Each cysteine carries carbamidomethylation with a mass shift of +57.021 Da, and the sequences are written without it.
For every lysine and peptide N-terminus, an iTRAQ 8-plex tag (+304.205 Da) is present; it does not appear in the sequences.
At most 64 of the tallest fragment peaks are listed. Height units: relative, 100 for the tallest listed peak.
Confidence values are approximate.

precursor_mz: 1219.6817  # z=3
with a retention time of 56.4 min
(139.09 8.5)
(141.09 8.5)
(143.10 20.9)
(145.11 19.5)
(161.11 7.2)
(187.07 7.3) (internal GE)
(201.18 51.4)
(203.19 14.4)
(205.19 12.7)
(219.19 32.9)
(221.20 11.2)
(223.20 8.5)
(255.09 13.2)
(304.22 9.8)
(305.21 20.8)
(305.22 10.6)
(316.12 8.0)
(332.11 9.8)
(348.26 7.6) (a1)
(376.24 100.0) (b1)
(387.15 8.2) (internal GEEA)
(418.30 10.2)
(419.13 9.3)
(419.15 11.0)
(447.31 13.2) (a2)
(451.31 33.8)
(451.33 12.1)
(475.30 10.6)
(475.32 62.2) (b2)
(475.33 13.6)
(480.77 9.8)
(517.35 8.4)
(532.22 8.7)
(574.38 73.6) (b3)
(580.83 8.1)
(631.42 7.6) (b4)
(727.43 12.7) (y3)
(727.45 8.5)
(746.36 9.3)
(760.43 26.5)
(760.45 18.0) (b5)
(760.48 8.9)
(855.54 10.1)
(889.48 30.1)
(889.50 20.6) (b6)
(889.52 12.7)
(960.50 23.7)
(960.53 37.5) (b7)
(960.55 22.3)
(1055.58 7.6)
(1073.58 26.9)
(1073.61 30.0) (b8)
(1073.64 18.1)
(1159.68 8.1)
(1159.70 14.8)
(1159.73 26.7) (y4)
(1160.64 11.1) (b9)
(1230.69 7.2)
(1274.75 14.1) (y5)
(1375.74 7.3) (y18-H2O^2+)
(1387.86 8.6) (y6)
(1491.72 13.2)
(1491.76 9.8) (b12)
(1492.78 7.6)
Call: AVVGEEALSSEDLLYLEFLDKFEK [99%]
PTMs: only the fixed ones
Calculated mass: 3656.0005 Da
Intensity explained: 42%
Cleavages seen: 14 of 23
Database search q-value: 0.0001
Taxon: Arachis hypogaea
Order not fixed by the main ion series: S10-D12, L13-F18, F22-K24

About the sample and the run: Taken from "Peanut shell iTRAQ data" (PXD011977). The specimen is from Arachis hypogaea. Digestion was done with trypsin. Source instrument: TripleTOF 5600.